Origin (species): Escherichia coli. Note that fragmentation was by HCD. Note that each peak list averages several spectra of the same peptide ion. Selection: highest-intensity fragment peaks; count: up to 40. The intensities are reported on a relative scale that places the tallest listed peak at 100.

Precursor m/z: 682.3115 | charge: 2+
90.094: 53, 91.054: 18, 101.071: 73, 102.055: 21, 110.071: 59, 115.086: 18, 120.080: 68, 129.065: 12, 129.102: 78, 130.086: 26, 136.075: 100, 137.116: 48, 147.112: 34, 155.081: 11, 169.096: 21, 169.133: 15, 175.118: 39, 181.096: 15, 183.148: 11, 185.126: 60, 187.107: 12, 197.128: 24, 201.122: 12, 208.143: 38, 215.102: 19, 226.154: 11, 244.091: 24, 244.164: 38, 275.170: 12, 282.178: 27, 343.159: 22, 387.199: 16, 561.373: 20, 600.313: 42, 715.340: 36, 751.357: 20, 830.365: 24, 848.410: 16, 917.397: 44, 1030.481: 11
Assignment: VDQLSN(+0.98)DVN(+0.98)AMR
Chance of being right: 75%
Peaks accounted for: 101.071 = immonium Q, 175.118 = y1, 187.107 = a2, 215.102 = b2, 343.159 = b3